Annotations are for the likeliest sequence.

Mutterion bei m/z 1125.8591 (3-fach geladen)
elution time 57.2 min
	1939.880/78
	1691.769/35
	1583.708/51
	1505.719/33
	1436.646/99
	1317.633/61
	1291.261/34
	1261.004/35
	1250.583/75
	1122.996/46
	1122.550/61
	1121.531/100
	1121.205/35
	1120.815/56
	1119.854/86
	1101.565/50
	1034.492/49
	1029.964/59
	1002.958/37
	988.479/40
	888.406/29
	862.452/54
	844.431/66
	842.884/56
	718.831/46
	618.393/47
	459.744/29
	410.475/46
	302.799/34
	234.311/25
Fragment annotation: y_5+ at 618.39, y_7+ at 862.45, y_9+ at 1034.49, y_10+ at 1121.53, y_11+ at 1250.58, y_12+ at 1436.65, y_12++ at 718.83, y_13+ at 1583.71, y_14++ at 842.88, y_18++ at 1029.96, b_8+ at 844.43, b_10+ at 988.48, b_11+ at 1101.57, b_13+ at 1317.63, b_17+ at 1691.77, b_19+ at 1939.88, b_18-NH3++ at 888.41, precursor-H2O+++ at 1119.85
Candidate: TSSRPAMIGSLTDGSTETFWESGDEDKNKTK [highly likely, 90%]
PTMs: none
Elemental formula: C141H223N39O55S
Calculated monoisotopic mass: 3374.5572 Da
Mass error: -0.5 ppm
Explained intensity: 70%
Bonds covered: 12 of 30
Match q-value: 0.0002
Protein match: E3 ubiquitin-protein ligase MYCBP2 (Mycbp2, Q7TPH6)
Position in protein: 3821-3851
Organism: Mus musculus

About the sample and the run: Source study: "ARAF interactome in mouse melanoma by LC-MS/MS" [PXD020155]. Sample species: Mus musculus. The sample: strain: NRAS-mutated mouse melanoma cells; material: cultured melanoma cells; medium: HAM F-12 with 10% fetal bovine serum; extract: anti-ARAF immunoprecipitation, on-bead tryptic digest. Protein digestion was performed with trypsin. Measured on Q Exactive HF-X (HCD).